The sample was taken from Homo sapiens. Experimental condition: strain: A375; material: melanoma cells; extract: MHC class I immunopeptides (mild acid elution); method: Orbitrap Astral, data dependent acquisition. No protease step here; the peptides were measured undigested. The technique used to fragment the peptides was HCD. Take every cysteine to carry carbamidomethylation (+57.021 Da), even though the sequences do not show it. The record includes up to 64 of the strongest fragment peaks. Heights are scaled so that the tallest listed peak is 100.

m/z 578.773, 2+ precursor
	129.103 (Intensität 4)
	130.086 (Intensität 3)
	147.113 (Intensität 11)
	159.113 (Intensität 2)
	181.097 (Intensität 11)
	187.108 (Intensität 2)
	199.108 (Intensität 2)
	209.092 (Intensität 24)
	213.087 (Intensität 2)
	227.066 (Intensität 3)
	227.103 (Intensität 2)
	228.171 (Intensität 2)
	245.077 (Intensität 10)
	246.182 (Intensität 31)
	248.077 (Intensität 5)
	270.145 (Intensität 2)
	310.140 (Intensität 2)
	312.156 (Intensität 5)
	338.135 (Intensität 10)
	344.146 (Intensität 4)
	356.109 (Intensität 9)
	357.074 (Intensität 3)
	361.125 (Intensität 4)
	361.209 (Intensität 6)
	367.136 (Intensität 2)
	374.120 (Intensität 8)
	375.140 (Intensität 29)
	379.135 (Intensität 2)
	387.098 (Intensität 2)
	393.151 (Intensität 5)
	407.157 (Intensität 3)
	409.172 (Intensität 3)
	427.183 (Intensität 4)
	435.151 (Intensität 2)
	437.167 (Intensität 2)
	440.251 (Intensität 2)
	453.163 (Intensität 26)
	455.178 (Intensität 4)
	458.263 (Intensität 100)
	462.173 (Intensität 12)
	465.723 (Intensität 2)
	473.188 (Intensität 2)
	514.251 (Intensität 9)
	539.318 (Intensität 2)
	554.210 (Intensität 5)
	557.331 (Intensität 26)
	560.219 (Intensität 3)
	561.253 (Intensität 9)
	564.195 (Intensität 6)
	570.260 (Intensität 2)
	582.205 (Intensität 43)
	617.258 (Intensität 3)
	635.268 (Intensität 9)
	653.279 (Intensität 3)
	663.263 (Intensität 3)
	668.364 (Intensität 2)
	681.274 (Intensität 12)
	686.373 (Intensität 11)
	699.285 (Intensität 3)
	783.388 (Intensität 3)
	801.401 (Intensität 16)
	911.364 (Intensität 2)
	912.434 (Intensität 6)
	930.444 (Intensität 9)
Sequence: EPEDEVPDVK
Confidence in the match: 99%
Not ruled out: none
PTMs: none
Cleavages seen: 9 of 9
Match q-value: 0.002
Taxon: Homo sapiens
Precursor neutral mass: 1155.531 Da
Annotation:
| m/z | ion |
|---|---|
| 147.113 | y1 |
| 246.182 | y2 |
| 361.209 | y3 |
| 458.263 | y4 |
| 557.331 | y5 |
| 686.373 | y6 |
| 801.401 | y7 |
| 930.444 | y8 |
| 465.723 | y8²⁺ |
| 514.251 | y9²⁺ |
| 227.103 | b2 |
| 699.285 | b6 |
| 911.364 | b8 |
| 129.103 | y1-H2O |
| 130.086 | y1-NH3 |
| 228.171 | y2-H2O |
| 440.251 | y4-H2O |
| 539.318 | y5-H2O |
| 668.364 | y6-H2O |
| 783.388 | y7-H2O |
| 912.434 | y8-H2O |
| 209.092 | b2-H2O |
| 338.135 | b3-H2O |
| 453.163 | b4-H2O |
| 582.205 | b5-H2O |
| 681.274 | b6-H2O |
| 199.108 | a2 |
| 570.260 | p-NH3²⁺ |
| 213.087 | internal-PD |
| 227.066 | internal-ED-H2O |
| 245.077 | internal-ED |
| 312.156 | internal-VPD |
| 344.146 | internal-DEV |
| 356.109 | internal-EDE-H2O |
| 374.120 | internal-EDE |
| 473.188 | internal-EDEV |